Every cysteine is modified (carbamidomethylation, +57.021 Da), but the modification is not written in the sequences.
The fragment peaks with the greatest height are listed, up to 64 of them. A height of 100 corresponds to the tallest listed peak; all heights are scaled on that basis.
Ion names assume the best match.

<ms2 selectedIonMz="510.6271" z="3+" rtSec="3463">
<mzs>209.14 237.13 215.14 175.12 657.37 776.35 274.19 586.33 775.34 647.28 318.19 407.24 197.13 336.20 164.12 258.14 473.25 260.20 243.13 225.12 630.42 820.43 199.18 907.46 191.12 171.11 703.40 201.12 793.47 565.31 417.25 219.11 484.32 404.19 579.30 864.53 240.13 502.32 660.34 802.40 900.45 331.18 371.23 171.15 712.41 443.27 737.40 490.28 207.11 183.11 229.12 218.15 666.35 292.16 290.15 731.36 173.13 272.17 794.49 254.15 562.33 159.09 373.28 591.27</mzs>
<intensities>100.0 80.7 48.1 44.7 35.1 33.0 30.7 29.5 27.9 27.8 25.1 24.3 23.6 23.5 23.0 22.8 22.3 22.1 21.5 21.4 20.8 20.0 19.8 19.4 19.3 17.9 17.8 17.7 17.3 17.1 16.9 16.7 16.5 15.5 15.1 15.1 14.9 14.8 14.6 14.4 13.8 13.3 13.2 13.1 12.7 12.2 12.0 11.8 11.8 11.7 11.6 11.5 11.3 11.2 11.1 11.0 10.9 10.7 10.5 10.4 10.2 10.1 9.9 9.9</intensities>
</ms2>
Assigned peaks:
ion	m/z
y2 +LK	260.20
y3 +I	373.28
y4 +E	502.32
y5 +K	630.42
y6 +Y	793.47
y7 +A	864.53
y10++ +TGT	562.33
b2 +HV	237.13
b3 +V	336.20
b4 +A	407.24
b6 +TG	565.31
b7 +T	666.35
b8 +A	737.40
b9 +Y	900.45
b11++ +KE	579.30
y4-H2O	484.32
b3-H2O	318.19
b5-H2O	490.28
a2	209.14
int. KEI	371.23
Leading candidate: HVVATGTAYKEILK (99%)
Mods: none | Chemical formula: C70H116N18O20 | Monoisotopic mass: 1528.8613 Da | Precursor error: -1.2 ppm | Share of listed intensity explained: 36% | Backbone bonds with an ion: 10 of 13 | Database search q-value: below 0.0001 | Source protein: Universal stress protein family protein (SPO2185, Q5LRE5) | Location: 87-100 | Organism: Ruegeria pomeroyi | Observed mass: 1528.859 Da | Order taken from the database: H1-V2, T5-G6, L13-K14

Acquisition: Species in the dataset: Alteromonas macleodii and Ruegeria pomeroyi DSS-3. Experimental condition: strain: DSS-3; material: cells; medium: glucose + acetate. Digestion: trypsin. Acquisition instrument: Orbitrap Fusion.